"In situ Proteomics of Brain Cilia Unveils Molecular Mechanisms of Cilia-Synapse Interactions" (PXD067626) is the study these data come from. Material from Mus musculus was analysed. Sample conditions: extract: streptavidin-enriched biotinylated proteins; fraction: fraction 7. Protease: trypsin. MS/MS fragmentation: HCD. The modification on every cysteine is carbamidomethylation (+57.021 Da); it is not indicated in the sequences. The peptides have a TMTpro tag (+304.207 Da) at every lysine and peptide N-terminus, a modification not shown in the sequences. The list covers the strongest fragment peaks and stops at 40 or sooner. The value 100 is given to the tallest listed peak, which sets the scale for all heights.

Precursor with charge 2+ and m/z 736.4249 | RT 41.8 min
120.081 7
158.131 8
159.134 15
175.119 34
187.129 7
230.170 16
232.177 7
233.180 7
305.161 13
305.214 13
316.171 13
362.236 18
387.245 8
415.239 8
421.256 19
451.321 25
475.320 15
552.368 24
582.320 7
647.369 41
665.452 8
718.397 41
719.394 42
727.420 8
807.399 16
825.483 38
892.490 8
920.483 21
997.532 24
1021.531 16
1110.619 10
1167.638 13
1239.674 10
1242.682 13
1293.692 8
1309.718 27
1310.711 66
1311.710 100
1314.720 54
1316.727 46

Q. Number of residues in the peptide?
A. 8 residues in total.

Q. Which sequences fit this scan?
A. GLGDCLTK
How sure: confident

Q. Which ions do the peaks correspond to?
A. y1 = 451.321, y2 = 552.368, y3 = 665.452, y4 = 825.483, y6 = 997.532, y7 = 1110.619, b1 = 362.236, b2 = 475.320, b4 = 647.369, b5 = 807.399, b6 = 920.483, b7 = 1021.531, a6 = 892.490, prec-H2O 2+ = 727.420, cleaved tag = 305.214

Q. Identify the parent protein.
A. ADP/ATP translocase 1 (Slc25a4, P48962), residues 156 to 163.